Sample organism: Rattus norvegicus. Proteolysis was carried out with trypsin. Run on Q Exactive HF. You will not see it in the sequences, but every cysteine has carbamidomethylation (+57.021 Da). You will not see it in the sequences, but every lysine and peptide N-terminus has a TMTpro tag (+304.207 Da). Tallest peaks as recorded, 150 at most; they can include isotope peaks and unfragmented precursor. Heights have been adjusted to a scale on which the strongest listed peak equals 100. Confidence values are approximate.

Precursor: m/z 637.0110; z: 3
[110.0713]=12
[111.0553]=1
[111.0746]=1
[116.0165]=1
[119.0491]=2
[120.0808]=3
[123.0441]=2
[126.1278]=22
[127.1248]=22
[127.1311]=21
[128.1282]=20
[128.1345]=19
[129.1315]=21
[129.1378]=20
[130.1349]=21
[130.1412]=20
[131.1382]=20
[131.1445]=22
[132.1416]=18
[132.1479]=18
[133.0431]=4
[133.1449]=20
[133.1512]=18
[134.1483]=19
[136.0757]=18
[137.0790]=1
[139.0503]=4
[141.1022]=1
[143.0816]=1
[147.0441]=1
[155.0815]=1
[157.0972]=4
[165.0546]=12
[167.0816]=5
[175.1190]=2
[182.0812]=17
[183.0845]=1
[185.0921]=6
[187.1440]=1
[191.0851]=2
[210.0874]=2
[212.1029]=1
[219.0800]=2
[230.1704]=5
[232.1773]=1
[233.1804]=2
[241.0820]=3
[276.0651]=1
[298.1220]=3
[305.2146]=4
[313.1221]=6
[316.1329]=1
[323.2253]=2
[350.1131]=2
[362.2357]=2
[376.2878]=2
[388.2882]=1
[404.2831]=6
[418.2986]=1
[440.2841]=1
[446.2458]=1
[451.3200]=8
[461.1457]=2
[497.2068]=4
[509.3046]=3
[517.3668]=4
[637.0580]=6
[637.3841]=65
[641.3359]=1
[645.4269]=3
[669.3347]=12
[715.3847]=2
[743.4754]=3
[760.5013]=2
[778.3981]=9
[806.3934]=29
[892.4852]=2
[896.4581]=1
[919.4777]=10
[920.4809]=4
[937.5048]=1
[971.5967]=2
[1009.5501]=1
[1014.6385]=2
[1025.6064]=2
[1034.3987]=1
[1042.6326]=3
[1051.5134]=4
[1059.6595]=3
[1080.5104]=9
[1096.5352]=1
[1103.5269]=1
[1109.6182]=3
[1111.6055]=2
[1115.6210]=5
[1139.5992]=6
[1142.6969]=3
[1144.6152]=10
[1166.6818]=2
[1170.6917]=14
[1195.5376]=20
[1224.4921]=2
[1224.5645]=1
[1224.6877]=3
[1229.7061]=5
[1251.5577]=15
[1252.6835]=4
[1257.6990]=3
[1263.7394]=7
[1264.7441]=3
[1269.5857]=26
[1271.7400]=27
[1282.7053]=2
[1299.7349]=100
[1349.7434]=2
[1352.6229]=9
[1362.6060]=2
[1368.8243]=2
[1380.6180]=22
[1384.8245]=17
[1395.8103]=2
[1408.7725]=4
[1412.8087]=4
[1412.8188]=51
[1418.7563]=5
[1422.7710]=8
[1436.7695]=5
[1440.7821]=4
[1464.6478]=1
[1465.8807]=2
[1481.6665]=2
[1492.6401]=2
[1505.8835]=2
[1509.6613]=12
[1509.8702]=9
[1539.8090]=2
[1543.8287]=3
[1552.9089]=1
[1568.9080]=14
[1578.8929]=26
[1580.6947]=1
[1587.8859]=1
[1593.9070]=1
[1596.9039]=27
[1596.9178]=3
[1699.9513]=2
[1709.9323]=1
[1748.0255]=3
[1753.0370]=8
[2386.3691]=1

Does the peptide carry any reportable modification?
No, none to report.

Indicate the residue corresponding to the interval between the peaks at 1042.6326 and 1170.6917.
The interval measures 128.0591 and matches glutamine (Q), residue mass 128.0586.

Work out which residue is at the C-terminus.
Y = tyrosine.

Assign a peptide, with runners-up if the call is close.
VLSRPNAQELPSMY [firm]

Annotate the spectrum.
182.0812: y1 | 313.1221: y2 | 497.2068: y4 | 404.2831: b1 | 517.3668: b2 | 760.5013: b4 | 971.5967: b6 | 1042.6326: b7 | 1170.6917: b8 | 1299.7349: b9 | 1412.8188: b10 | 1509.8702: b11 | 1596.9039: b12 | 743.4754: b4-NH3 | 1025.6064: b7-NH3 | 1282.7053: b9-NH3 | 1578.8929: b12-H2O | 1709.9323: b13-H2O | 376.2878: a1 | 1014.6385: a7 | 1142.6969: a8 | 1271.7400: a9 | 1384.8245: a10 | 1568.9080: a12 | 298.1220: internal PSM-H2O | 316.1329: internal PSM | 136.0757: Y immonium | 305.2146: tag ion | 126.1278: reporter | 127.1248: reporter | 127.1311: reporter | 128.1282: reporter | 128.1345: reporter | 129.1315: reporter | 129.1378: reporter | 130.1349: reporter | 130.1412: reporter | 131.1382: reporter | 131.1445: reporter | 132.1416: reporter | 132.1479: reporter | 133.1449: reporter | 133.1512: reporter | 134.1483: reporter | 137.0790: Y immonium isotope | 183.0845: y1 isotope

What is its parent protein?
Prohibitin-2 (Phb2, Q5XIH7), residues 108 to 121.

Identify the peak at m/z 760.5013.
The identity of the m/z 760.5013 peak is b4: the first 4 residues (VLSR), charge 1+.

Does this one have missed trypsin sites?
Missed cleavages: none.

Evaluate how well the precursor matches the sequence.
Since the calculated m/z is 637.0106, the error works out to +0.6 ppm.